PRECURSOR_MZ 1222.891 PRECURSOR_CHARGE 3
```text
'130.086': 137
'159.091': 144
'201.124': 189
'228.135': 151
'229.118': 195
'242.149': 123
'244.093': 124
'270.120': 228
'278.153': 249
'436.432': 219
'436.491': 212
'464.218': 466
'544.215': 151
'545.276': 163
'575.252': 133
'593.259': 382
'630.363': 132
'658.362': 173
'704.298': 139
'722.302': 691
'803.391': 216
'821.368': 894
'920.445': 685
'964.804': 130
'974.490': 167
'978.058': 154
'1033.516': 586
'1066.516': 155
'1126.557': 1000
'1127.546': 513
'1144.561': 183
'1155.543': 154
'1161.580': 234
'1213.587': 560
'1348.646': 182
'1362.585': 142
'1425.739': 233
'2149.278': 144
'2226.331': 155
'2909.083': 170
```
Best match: VEEMVQNHMTYSLQDVGGDANWQLVVEEGEMK via the M+1 peak [fairly confident]
Monoisotopic mass: 3664.6484 Da | Backbone bonds with an ion: 10 of 31 | From protein: Ceramide transfer protein (CERT1, Q9Y5P4) | Position in protein: 397-428 | Observed mass: 3665.651 Da (M+1 peak) | Stretches of unproven order: V1-E2, E3-Y11, S12-W22, G29-E30, M31-K32
Identified fragments:
130.086  y1-NH3+
159.091  immonium W
201.124  a2+
228.135  VQ internal
229.118  b2+
242.149  LQ internal
244.093  QD internal
278.153  y2+
464.218  y4+
575.252  y5-H2O+
593.259  y5+
704.298  y6-H2O+
722.302  y6+
821.368  y7+
920.445  y8+
1033.516  y9+
1144.561  y10-NH3+
1161.580  y10+
1362.585  b11+

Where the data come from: Sample: Homo sapiens. Fragmentation used: HCD.